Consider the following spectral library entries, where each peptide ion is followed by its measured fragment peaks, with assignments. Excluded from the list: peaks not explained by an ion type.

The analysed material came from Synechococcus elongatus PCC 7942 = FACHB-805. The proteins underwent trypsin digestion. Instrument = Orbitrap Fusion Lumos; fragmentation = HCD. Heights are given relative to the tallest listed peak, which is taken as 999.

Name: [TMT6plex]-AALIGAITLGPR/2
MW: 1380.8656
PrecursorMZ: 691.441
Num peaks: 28
112.0869 64 immonium R-NH3
175.1190 146 y(1)
230.1704 999 whole tag
255.1454 244 y(2)-NH3
272.1716 65 y(2)
273.2126 183 a(1)
301.2076 336 b(1)
312.1668 298 y(3)-NH3
329.1935 74 y(3)
344.2499 84 a(2)
372.2445 341 b(2)
425.2509 60 y(4)-NH3
442.2783 65 y(4)
457.3337 99 a(3)
485.3287 364 b(3)
526.2985 45 y(5)-NH3
598.4131 162 b(4)
655.4342 141 b(5)
682.4294 85 parent-H2O²⁺
726.4708 310 b(6)
784.4673 279 y(8)
839.5555 155 b(7)
897.5510 257 y(9)
922.5924 60 b(8)-H2O
940.6037 123 b(8)
1010.6358 156 y(10)
1081.6721 268 y(11)
1110.7040 46 b(10)
Confidence: firm, 99%

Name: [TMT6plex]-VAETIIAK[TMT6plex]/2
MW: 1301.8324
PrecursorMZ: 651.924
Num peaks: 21
230.1705 999 whole tag
301.2440 254 a(1)
329.2390 273 b(1)
372.2810 41 a(2)
376.2759 297 y(1)
400.2757 157 b(2)
429.3026 57 y(2)-H2O
447.3133 212 y(2)
501.3246 53 a(3)
529.3185 171 b(3)
560.3973 201 y(3)
630.3666 186 b(4)
642.9194 48 parent-H2O²⁺
673.4818 77 y(4)
715.4555 32 a(5)
743.4509 191 b(5)
774.5297 125 y(5)
856.5344 169 b(6)
903.5735 79 y(6)
927.5717 65 b(7)
974.6082 240 y(7)
Confidence: firm, 99%